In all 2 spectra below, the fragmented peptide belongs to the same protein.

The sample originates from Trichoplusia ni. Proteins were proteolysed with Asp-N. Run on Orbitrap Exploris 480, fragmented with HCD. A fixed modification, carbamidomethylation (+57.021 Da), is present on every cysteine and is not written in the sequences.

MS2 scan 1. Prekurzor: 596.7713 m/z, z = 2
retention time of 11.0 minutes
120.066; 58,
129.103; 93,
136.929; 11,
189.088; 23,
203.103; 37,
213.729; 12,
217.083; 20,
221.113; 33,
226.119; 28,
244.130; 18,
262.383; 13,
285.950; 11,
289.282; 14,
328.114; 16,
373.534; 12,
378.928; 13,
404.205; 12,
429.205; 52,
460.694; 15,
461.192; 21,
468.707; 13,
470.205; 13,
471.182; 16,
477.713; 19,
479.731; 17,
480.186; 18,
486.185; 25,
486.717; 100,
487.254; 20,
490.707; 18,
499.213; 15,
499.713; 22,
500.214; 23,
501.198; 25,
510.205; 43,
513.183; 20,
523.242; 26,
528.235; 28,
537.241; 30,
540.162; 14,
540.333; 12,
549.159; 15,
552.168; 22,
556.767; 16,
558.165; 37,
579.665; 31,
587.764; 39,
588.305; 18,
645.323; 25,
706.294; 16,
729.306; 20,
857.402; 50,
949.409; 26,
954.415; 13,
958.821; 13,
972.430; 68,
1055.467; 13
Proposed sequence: DKKDTGPDDTT (confidence 99%)
Interpreted peaks: 120.066 (y1 +T) | 221.113 (y2 +T) | 706.294 (y7) | 949.409 (y9 +KD) | 244.130 (b2 +DK) | 487.254 (b4 +KD) | 588.305 (b5 +T) | 645.323 (b6 +G) | 857.402 (b8 +PD) | 429.205 (b8^2+) | 972.430 (b9 +D) | 486.717 (b9^2+) | 537.241 (b10^2+ +T) | 203.103 (y2-H2O) | 226.119 (b2-H2O) | 954.415 (b9-H2O) | 477.713 (b9-H2O^2+) | 1055.467 (b10-H2O) | 528.235 (b10-H2O^2+) | 587.764 (parent-H2O^2+) | 189.088 (int. DT-CO) | 217.083 (int. DT) | 328.114 (int. PDD)

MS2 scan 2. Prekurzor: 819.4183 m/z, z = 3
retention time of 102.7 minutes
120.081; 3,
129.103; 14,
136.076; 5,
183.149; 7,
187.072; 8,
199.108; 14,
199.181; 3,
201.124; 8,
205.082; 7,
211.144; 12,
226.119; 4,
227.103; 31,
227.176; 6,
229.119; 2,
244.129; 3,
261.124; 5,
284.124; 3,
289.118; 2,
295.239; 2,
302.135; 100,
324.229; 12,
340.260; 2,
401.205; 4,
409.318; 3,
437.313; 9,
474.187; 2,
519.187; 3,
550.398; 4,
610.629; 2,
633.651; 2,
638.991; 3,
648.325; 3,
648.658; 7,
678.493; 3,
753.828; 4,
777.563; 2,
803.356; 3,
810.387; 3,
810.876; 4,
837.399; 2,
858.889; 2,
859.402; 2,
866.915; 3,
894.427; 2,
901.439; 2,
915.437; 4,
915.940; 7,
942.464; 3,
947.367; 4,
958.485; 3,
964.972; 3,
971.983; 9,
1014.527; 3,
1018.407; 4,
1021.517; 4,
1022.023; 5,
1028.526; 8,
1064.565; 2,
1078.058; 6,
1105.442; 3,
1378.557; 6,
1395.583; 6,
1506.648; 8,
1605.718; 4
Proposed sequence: DKCDAGYHASCLKPLLLLVPEG (confidence 98%)
Interpreted peaks: 205.082 (y2 +EG) | 302.135 (y3 +P) | 401.205 (y4 +V) | 244.129 (b2 +DK) | 519.187 (b4 +CD) | 947.367 (b8) | 474.187 (b8^2+) | 1018.407 (b9 +A) | 1105.442 (b10 +S) | 1378.557 (b12 +CL) | 1506.648 (b13 +K) | 753.828 (b13^2+) | 858.889 (b15^2+ +PL) | 915.437 (b16^2+ +L) | 971.983 (b17^2+ +L) | 1028.526 (b18^2+ +L) | 1078.058 (b19^2+ +V) | 187.072 (y2-H2O) | 284.124 (y3-H2O) | 226.119 (b2-H2O) | 227.103 (b2-NH3) | 183.149 (int. PL-CO) | 199.181 (int. LL-CO) | 211.144 (int. PL) | 227.176 (int. LL) | 324.229 (int. PLL) | 340.260 (int. LLL) | 437.313 (int. PLLL) | 550.398 (int. PLLLL) | 136.076 (Imm-Y) | 915.940 (b16^2+ isotope)

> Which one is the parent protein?
Remodeling and spacing factor 1-like (LOC113497447, A0A7E5VXF6).